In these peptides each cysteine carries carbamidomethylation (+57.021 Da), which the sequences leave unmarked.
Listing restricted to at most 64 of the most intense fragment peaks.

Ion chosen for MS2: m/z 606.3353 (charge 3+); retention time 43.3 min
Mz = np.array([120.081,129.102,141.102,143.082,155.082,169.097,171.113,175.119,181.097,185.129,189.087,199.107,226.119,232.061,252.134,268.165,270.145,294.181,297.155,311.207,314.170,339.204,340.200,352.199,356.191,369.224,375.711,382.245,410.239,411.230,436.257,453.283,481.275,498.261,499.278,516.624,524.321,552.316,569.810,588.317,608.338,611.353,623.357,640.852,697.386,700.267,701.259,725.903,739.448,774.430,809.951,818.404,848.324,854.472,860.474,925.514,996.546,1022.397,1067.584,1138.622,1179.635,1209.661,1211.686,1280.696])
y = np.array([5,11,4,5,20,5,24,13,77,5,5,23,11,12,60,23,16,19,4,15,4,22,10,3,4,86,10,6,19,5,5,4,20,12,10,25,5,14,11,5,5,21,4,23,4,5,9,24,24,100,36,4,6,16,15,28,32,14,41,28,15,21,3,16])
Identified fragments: y1+ +R at 175.119 | y3+ +PP at 369.224 | y5+ +LE at 611.353 | y6+ +K at 739.448 | y7+ +D at 854.472 | y8+ +A at 925.514 | y9+ +A at 996.546 | y10+ +A at 1067.584 | y11+ +A at 1138.622 | y11++ at 569.810 | y12+ +A at 1209.661 | y13+ +A at 1280.696 | y13++ at 640.852 | y15++ +GL at 725.903 | y16++ +P at 774.430 | y16+++ at 516.624 | y17++ +A at 809.951 | y18++ +T at 860.474 | b2+ +PT at 199.107 | b3+ +A at 270.145 | b7+ at 608.338 | y3-NH3+ at 352.199 | b2-H2O+ at 181.097 | b3-H2O+ at 252.134 | a2+ at 171.113 | internal AP-CO at 141.102 | internal AA at 143.082 | internal PG at 155.082 | internal AP at 169.097 | internal LA at 185.129 | internal APG at 226.119 | internal PGL at 268.165 | internal APGL at 339.204 | internal PGLAA at 410.239 | internal PGLAAA at 481.275
Sequence: PTAPGLAAAAAADKLEPPR, near certain, 99%
Formula: C80H133N23O25
Precursor error: -0.1 ppm
Bond coverage: 15 of 18
Source protein: Protein FAM8A1 (FAM8A1, Q9UBU6)
Protein's organism: Homo sapiens
Precursor neutral mass: 1815.984 Da
Residues the ladder does not order: G5-L6, L15-E16

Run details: Organism: Homo sapiens. The proteins were cleaved with trypsin. The spectra were recorded with HCD fragmentation.